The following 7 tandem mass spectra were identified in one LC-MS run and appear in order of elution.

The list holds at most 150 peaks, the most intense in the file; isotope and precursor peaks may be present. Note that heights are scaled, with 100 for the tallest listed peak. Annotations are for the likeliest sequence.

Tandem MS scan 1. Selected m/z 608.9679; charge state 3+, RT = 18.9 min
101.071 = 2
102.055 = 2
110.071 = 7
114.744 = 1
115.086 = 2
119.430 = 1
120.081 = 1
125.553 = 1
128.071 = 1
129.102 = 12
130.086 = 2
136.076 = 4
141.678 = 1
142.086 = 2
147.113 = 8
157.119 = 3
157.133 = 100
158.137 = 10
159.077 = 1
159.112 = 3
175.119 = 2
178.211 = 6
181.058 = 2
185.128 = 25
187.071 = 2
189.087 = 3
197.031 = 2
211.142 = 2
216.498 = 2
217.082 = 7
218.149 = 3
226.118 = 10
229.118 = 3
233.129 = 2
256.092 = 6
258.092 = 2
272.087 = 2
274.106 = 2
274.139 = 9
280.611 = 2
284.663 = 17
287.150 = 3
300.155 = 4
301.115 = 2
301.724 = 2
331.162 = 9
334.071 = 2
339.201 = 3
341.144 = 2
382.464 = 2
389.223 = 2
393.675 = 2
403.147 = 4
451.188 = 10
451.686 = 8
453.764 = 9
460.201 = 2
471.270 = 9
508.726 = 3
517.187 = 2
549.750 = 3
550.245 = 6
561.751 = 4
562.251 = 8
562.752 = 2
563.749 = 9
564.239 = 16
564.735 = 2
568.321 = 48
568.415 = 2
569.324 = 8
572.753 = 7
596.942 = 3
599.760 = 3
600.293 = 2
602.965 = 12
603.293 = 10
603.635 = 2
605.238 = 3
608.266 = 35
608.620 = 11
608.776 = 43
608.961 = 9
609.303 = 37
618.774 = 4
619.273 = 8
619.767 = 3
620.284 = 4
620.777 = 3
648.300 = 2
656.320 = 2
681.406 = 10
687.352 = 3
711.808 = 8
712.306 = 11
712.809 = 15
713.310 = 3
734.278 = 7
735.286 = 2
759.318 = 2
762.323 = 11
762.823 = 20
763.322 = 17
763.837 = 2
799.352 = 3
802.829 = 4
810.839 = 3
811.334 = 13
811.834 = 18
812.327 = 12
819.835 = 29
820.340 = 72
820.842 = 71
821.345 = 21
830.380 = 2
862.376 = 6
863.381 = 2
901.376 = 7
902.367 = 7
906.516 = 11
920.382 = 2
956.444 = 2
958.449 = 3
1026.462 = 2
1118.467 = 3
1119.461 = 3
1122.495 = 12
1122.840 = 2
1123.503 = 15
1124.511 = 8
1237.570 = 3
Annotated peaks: 101.071 a1, 110.071 immonium H, 175.119 y1, 284.663 y5++, 287.150 a2, 339.201 int(PQL), 341.144 int(DPQ), 393.675 b6-H2O++, 451.188 b7-H2O++, 451.686 b7-H2O++ isotope, 453.764 y8++, 460.201 b7++, 471.270 y4, 508.726 b8++, 563.749 b9-H2O++, 564.239 b9-NH3++, 564.735 b9-NH3++ isotope, 568.321 y5, 569.324 y5 isotope, 572.753 b9++, 602.965 p-H2O+++, 603.293 p-H2O+++ isotope, 603.635 p-H2O+++ 2nd isotope, 608.961 p+++, 620.284 b10-H2O++, 620.777 b10-NH3++, 681.406 y6, 687.352 y12++, 901.376 b7-H2O, 902.367 b7-NH3, 906.516 y8
Top hit: QWHSQHDPQLPPAQR
Confidence in the match: almost certain, 99%
Mods: none
Calculated monoisotopic mass: 1823.8816 Da
Bond coverage: 7 of 14

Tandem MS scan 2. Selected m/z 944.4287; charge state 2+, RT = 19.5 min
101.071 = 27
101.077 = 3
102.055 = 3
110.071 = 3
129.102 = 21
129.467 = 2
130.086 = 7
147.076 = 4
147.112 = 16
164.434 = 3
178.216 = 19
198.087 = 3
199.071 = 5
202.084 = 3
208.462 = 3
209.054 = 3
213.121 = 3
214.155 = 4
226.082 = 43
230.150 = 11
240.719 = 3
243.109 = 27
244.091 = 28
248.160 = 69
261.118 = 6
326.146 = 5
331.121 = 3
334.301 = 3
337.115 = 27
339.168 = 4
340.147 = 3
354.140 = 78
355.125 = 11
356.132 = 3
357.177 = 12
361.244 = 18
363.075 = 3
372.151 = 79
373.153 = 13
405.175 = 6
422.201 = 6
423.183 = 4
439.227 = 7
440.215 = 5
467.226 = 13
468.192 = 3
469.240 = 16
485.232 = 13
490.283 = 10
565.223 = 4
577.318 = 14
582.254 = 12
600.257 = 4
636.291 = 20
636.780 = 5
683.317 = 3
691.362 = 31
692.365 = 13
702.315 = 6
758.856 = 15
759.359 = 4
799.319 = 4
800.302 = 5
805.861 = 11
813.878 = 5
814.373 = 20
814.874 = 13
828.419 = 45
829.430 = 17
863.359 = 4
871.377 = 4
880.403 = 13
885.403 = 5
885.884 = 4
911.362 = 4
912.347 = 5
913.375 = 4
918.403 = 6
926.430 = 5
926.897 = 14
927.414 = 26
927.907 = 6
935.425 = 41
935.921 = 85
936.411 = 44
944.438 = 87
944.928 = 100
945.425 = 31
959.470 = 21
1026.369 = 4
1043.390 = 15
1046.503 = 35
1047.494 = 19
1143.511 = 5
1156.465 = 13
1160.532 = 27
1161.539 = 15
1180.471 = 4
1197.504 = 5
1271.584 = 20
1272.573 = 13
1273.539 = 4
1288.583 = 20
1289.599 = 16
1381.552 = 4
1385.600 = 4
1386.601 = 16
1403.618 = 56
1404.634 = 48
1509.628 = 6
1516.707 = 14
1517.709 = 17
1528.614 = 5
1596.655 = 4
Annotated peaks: 101.071 immonium Q, 102.055 a1, 110.071 immonium H, 129.102 y1-H2O, 130.086 y1-NH3, 147.112 y1, 202.084 int(NS), 226.082 b2-H2O, 230.150 y2-H2O, 243.109 int(NQ), 244.091 b2, 248.160 y2, 331.121 int(NSE), 354.140 b3-H2O, 355.125 b3-NH3, 356.132 b3-NH3 isotope, 357.177 int(QID), 361.244 y3, 372.151 b3, 373.153 b3 isotope, 467.226 b4-H2O, 485.232 b4, 490.283 y4, 577.318 y5, 582.254 b5-H2O, 600.257 b5, 636.291 y11-NH3++, 691.362 y6, 692.365 y6 isotope, 702.315 y12++, 758.856 y13++, 759.359 y13++ isotope, 813.878 y14-H2O++, 814.373 y14-NH3++, 814.874 y14-NH3++ isotope, 828.419 y7, 829.430 y7 isotope, 871.377 b15++, 935.425 p-H2O++, 935.921 p-NH3++, 936.411 p-NH3++ isotope, 944.438 p++, 944.928 p++ isotope, 945.425 p++ 2nd isotope, 959.470 y8, 1046.503 y9, 1047.494 y9 isotope, 1143.511 y10-NH3, 1160.532 y10, 1161.539 y10 isotope, 1180.471 b10-NH3, 1197.504 b10, 1271.584 y11-NH3, 1272.573 y11-NH3 isotope, 1288.583 y11, 1289.599 y11 isotope, 1381.552 b12-NH3, 1385.600 y12-H2O, 1386.601 y12-NH3, 1403.618 y12, 1404.634 y12 isotope, 1516.707 y13, 1517.709 y13 isotope
Top hit: ENQIDQNSMHNSEITK
Confidence in the match: almost certain, 99%
Mods: none
Calculated monoisotopic mass: 1886.8429 Da
Bond coverage: 14 of 15

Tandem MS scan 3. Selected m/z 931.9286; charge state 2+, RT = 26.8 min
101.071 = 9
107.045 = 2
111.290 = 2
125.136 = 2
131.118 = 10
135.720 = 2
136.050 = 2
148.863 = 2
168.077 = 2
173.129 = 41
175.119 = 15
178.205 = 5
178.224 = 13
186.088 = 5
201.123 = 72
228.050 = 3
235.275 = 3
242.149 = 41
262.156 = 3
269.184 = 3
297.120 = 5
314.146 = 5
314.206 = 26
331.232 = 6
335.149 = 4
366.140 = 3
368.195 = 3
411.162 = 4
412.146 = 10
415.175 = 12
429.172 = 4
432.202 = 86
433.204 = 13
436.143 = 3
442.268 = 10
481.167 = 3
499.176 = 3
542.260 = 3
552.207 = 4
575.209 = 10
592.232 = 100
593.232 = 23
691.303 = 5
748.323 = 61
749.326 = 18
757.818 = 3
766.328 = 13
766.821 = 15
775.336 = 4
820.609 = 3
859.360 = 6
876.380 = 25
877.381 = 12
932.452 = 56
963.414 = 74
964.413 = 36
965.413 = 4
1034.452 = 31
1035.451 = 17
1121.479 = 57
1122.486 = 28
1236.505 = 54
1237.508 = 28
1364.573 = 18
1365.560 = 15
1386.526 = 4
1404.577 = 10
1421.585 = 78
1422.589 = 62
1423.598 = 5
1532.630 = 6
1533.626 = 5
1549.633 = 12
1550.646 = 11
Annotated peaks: 101.071 immonium Q, 173.129 a2, 175.119 y1, 186.088 int(QG), 201.123 b2, 242.149 int(LQ), 314.146 int(QGQ), 314.206 b3, 335.149 y2, 415.175 y3-NH3, 429.172 int(QGQD), 432.202 y3, 433.204 y3 isotope, 442.268 b4, 575.209 y4-NH3, 592.232 y4, 593.232 y4 isotope, 691.303 y5, 748.323 y6, 749.326 y6 isotope, 766.328 y14-H2O++, 766.821 y14-NH3++, 775.336 y14++, 859.360 y7-NH3, 876.380 y7, 877.381 y7 isotope, 963.414 y8, 964.413 y8 isotope, 965.413 y8 2nd isotope, 1034.452 y9, 1035.451 y9 isotope, 1121.479 y10, 1122.486 y10 isotope, 1236.505 y11, 1237.508 y11 isotope, 1364.573 y12, 1365.560 y12 isotope, 1404.577 y13-NH3, 1421.585 y13, 1422.589 y13 isotope, 1423.598 y13 2nd isotope, 1532.630 y14-NH3, 1533.626 y14-NH3 isotope, 1549.633 y14, 1550.646 y14 isotope
Top hit: SLLQGQDSASQGVC(+57.02)PC(+57.02)R
Confidence in the match: almost certain, 99%
Mods: carbamidomethylation on C14 and carbamidomethylation on C16
Calculated monoisotopic mass: 1861.8411 Da
Bond coverage: 15 of 16

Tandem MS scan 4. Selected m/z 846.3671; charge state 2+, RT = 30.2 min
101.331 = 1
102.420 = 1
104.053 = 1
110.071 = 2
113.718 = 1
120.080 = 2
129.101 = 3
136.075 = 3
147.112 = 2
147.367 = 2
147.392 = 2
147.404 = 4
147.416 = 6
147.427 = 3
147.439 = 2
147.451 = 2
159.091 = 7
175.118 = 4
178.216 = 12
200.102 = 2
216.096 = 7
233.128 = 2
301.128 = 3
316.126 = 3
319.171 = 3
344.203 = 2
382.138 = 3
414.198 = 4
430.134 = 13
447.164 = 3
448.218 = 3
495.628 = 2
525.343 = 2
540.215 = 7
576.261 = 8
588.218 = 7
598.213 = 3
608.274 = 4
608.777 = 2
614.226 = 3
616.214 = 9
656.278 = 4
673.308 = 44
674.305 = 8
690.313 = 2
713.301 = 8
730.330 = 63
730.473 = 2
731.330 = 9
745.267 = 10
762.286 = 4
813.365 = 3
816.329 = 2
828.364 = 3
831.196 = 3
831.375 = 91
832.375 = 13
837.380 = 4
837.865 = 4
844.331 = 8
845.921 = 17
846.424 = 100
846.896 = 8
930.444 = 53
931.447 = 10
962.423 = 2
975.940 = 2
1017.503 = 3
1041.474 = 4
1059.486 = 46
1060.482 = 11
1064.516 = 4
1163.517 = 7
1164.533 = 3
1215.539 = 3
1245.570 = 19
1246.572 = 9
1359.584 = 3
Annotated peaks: 104.053 immonium M, 159.091 immonium W, 175.118 y1, 301.128 int(NW), 316.126 int(WE), 319.171 y3, 430.134 b5-NH3, 447.164 b5, 576.261 y5, 616.214 b6-NH3, 656.278 y6-NH3, 673.308 y6, 674.305 y6 isotope, 713.301 y7-NH3, 730.330 y7, 731.330 y7 isotope, 745.267 b7-NH3, 762.286 b7, 813.365 y8-H2O, 831.375 y8, 832.375 y8 isotope, 844.331 b8-NH3, 930.444 y9, 931.447 y9 isotope, 1041.474 y10-H2O, 1059.486 y10, 1060.482 y10 isotope, 1245.570 y11, 1246.572 y11 isotope
Top hit: MGSGNWEVTGPPC(+57.02)GSR
Confidence in the match: almost certain, 99%
Mods: carbamidomethylation on C13
Calculated monoisotopic mass: 1690.7192 Da
Bond coverage: 9 of 15

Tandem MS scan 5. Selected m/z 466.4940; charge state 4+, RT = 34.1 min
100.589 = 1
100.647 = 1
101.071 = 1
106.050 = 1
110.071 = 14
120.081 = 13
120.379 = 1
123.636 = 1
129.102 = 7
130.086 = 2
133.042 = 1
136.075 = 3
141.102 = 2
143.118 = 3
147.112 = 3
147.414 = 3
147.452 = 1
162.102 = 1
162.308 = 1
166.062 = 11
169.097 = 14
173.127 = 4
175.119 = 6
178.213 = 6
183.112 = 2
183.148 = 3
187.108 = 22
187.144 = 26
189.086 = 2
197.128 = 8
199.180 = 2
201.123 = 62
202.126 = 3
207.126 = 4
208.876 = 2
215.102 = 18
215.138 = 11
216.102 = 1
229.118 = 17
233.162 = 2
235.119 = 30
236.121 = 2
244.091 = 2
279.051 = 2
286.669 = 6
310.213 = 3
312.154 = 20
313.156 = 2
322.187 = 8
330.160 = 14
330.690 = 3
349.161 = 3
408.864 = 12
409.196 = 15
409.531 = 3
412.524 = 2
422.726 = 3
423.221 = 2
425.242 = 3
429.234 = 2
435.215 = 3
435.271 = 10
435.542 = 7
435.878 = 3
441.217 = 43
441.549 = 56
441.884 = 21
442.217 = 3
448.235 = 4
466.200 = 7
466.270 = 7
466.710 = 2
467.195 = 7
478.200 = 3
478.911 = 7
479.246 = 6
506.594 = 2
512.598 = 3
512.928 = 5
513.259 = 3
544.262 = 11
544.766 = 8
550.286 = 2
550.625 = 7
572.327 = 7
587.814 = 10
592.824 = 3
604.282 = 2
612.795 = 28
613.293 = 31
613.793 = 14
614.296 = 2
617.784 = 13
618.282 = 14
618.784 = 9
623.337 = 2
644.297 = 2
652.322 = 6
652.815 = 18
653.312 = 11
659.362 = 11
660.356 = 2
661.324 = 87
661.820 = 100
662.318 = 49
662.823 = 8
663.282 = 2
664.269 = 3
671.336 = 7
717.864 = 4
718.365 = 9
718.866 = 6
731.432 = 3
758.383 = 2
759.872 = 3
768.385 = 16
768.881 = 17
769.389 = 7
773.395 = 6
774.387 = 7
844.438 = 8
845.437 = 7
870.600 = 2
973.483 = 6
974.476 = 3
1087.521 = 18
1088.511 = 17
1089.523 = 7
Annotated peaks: 110.071 immonium H, 120.081 immonium F, 175.119 y1, 187.108 a2, 215.102 b2, 216.102 b2 isotope, 286.669 y4++, 312.154 int(DIT-H2O), 313.156 int(DIT-H2O) isotope, 322.187 y2, 330.160 int(DIT), 349.161 int(PHN), 408.864 y10+++, 409.196 y10+++ isotope, 409.531 y10+++ 2nd isotope, 422.726 y7++, 423.221 y7++ isotope, 429.234 b4, 435.271 y3, 441.217 y11+++, 441.549 y11+++ isotope, 441.884 y11+++ 2nd isotope, 442.217 y11+++ 3rd isotope, 478.200 int(PHNE), 478.911 y12+++, 479.246 y12+++ isotope, 512.598 y13+++, 512.928 y13+++ isotope, 513.259 y13+++ 2nd isotope, 544.262 y9++, 544.766 y9++ isotope, 550.286 y14+++, 572.327 y4, 604.282 y10-NH3++, 612.795 y10++, 613.293 y10++ isotope, 613.793 y10++ 2nd isotope, 614.296 y10++ 3rd isotope, 652.322 y11-H2O++, 652.815 y11-NH3++, 653.312 y11-NH3++ isotope, 659.362 y5, 660.356 y5 isotope, 661.324 y11++, 661.820 y11++ isotope, 662.318 y11++ 2nd isotope, 662.823 y11++ 3rd isotope, 663.282 int(PHNEAN), 717.864 y12++, 759.872 y13-NH3++, 768.385 y13++, 768.881 y13++ isotope, 769.389 y13++ 2nd isotope, 773.395 y6, 844.438 y7, 845.437 y7 isotope, 973.483 y8, 974.476 y8 isotope, 1087.521 y9, 1088.511 y9 isotope, 1089.523 y9 2nd isotope
Top hit: VDITLPHNEANSHIFR
Confidence in the match: almost certain, 99%
Mods: none
Calculated monoisotopic mass: 1861.9435 Da
Bond coverage: 14 of 15

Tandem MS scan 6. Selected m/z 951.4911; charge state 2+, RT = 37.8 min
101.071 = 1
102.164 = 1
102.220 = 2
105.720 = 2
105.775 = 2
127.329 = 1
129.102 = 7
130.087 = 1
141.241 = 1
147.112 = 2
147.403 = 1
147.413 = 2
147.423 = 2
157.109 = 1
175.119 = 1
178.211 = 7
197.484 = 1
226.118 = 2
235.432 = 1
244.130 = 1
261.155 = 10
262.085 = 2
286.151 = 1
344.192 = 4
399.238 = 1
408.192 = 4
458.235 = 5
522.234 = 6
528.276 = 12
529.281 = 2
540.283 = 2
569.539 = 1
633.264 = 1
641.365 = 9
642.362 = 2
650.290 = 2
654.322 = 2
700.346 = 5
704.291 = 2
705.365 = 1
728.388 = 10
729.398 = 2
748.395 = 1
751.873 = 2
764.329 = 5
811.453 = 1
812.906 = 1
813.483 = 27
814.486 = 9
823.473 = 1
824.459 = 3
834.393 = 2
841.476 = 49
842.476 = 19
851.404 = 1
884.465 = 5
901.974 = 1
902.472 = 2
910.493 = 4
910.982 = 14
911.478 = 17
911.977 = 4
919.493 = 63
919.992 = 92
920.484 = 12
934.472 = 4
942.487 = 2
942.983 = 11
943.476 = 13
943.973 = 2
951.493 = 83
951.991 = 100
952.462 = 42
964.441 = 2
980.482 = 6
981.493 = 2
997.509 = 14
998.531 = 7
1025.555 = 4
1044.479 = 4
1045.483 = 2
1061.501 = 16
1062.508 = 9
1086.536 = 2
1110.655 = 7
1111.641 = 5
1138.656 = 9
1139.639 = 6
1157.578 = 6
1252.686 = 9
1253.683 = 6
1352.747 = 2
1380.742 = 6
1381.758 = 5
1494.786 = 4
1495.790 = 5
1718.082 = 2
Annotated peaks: 101.071 immonium Q, 129.102 y1-H2O, 130.087 y1-NH3, 147.112 y1, 244.130 y2-NH3, 261.155 y2, 286.151 b2, 344.192 y3-CH4SO, 399.238 b3, 408.192 y3, 458.235 y4-CH4SO, 522.234 y4, 528.276 b4, 529.281 b4 isotope, 540.283 int(PSLNQ), 633.264 y5-NH3, 641.365 b5, 642.362 b5 isotope, 650.290 y5, 654.322 int(PSLNQN), 728.388 b6, 729.398 b6 isotope, 764.329 y6, 812.906 b14-NH3++, 813.483 a7, 814.486 a7 isotope, 823.473 b7-H2O, 824.459 b7-NH3, 841.476 b7, 842.476 b7 isotope, 919.493 p-CH4SO++, 919.992 p-CH4SO++ isotope, 920.484 p-CH4SO++ 2nd isotope, 942.487 p-H2O++, 942.983 p-NH3++, 943.476 p-NH3++ isotope, 943.973 p-NH3++ 2nd isotope, 951.493 p++, 951.991 p++ isotope, 964.441 y8, 997.509 y9-CH4SO, 1025.555 b9, 1044.479 y9-NH3, 1045.483 y9-NH3 isotope, 1061.501 y9, 1062.508 y9 isotope, 1110.655 a10, 1111.641 a10 isotope, 1138.656 b10, 1252.686 b11, 1253.683 b11 isotope, 1352.747 a12, 1380.742 b12, 1381.758 b12 isotope, 1494.786 b13, 1495.790 b13 isotope
Top hit: RELELSLPSLNQNM(+15.99)NK
Confidence in the match: almost certain, 99%
Mods: oxidation on M14
Calculated monoisotopic mass: 1900.9677 Da
Bond coverage: 14 of 15

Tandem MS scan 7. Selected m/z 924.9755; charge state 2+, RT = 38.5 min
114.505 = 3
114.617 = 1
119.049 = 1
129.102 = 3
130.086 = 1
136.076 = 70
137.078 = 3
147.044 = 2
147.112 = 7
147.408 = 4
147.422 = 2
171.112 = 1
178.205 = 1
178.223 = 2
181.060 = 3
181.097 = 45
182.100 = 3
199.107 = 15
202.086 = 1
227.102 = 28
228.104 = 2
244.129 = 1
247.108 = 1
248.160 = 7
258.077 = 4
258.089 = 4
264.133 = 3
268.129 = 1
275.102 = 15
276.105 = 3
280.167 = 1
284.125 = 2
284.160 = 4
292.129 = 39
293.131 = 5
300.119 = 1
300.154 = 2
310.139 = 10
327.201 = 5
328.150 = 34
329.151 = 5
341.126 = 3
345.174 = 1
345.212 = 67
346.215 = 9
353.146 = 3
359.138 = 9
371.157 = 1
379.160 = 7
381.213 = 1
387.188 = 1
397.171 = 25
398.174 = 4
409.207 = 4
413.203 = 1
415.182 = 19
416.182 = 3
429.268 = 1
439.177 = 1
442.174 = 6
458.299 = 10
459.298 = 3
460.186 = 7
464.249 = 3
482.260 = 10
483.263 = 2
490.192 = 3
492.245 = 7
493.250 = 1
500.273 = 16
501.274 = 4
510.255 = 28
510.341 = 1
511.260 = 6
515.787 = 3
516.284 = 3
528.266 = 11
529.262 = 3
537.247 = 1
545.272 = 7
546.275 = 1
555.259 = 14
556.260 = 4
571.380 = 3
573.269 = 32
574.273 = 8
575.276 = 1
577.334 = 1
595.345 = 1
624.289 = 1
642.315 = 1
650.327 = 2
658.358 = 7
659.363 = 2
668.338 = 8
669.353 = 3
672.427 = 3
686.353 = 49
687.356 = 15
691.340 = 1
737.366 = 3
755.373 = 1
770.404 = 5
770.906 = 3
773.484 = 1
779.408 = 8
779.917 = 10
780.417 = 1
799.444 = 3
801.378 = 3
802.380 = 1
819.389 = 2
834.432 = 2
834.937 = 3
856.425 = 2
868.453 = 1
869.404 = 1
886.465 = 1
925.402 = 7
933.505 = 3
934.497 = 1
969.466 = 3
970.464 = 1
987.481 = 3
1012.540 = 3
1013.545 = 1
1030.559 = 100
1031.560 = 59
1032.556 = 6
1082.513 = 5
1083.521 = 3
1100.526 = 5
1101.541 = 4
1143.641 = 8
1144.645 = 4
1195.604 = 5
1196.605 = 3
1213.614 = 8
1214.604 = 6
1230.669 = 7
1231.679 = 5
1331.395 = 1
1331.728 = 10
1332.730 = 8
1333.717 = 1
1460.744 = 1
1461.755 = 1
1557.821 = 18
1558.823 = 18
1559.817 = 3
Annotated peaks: 129.102 y1-H2O, 130.086 y1-NH3, 136.076 immonium Y, 137.078 immonium Y isotope, 147.112 y1, 171.112 int(PT-CO), 181.097 int(PT-H2O), 182.100 int(PT-H2O) isotope, 199.107 int(PT), 227.102 int(PE), 228.104 int(PE) isotope, 248.160 y2, 258.089 int(PC(+57.02)), 264.133 a2, 275.102 b2-NH3, 276.105 b2-NH3 isotope, 292.129 b2, 293.131 b2 isotope, 310.139 int(PET-H2O), 327.201 y3-H2O, 328.150 int(PET), 329.151 int(PET) isotope, 341.126 int(PC(+57.02)T-H2O), 345.212 y3, 346.215 y3 isotope, 359.138 int(PC(+57.02)T), 415.182 int(PETS), 416.182 int(PETS) isotope, 429.268 int(TTLI), 458.299 y4, 459.298 y4 isotope, 460.186 int(PC(+57.02)TT), 515.787 y9++, 516.284 y9++ isotope, 528.266 int(PETSI), 529.262 int(PETSI) isotope, 571.380 y5, 573.269 int(PC(+57.02)TTL), 574.273 int(PC(+57.02)TTL) isotope, 575.276 int(PC(+57.02)TTL) 2nd isotope, 672.427 y6, 686.353 int(PC(+57.02)TTLI), 687.356 int(PC(+57.02)TTLI) isotope, 770.404 y14-H2O++, 770.906 y14-H2O++ isotope, 773.484 y7, 779.408 y14++, 779.917 y14++ isotope, 780.417 y14++ 2nd isotope, 801.378 b7-H2O, 802.380 b7-H2O isotope, 819.389 b7, 834.432 y15-H2O++, 834.937 y15-NH3++, 933.505 y8, 934.497 y8 isotope, 1012.540 y9-H2O, 1013.545 y9-H2O isotope, 1030.559 y9, 1031.560 y9 isotope, 1032.556 y9 2nd isotope, 1143.641 y10, 1144.645 y10 isotope, 1230.669 y11, 1231.679 y11 isotope, 1331.728 y12, 1332.730 y12 isotope, 1333.717 y12 2nd isotope, 1557.821 y14, 1558.823 y14 isotope, 1559.817 y14 2nd isotope
Top hit: YQPETSIPC(+57.02)TTLIPTK
Confidence in the match: almost certain, 99%
Mods: carbamidomethylation on C9
Calculated monoisotopic mass: 1847.9339 Da
Bond coverage: 13 of 15

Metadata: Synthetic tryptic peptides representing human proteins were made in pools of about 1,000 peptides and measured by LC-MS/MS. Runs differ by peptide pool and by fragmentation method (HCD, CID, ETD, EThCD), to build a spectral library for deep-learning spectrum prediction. Sample details: run type: standard; material: synthetic tryptic peptide pool. The instrument in this experiment was Orbitrap Fusion ETD; ions were fragmented by HCD. These are synthetic peptides, not a digest.